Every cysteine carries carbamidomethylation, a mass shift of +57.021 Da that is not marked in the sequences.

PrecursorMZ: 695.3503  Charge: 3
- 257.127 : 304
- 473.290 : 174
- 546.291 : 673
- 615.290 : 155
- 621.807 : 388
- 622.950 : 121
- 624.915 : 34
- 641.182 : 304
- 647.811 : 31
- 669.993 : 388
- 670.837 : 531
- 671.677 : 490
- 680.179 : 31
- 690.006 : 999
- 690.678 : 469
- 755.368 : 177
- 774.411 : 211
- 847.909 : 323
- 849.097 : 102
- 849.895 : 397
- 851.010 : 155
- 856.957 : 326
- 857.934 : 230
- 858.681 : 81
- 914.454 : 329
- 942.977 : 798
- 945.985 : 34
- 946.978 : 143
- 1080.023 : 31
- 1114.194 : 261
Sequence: AQGDFLLVGLHTDEDVQAR (possible, 60%); else none of these (possible, 40%)
Observed mass: 2083.029 Da
What each peak is:
m/z 257.127: b3+
m/z 473.290: y4+
m/z 615.290: b6-NH3+
m/z 671.677: y18+++
m/z 774.411: y14-H2O++
m/z 856.957: y15++
m/z 914.454: y16++
m/z 942.977: y17++
m/z 946.978: b18-NH3++

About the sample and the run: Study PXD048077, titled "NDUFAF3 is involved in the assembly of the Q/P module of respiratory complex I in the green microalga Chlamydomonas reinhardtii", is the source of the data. The sample was sourced from Chlamydomonas reinhardtii. Sample details: material: purified mitochondria; extract: immunoprecipitation eluate. Proteolysis was carried out with trypsin. Instrument: Q Exactive.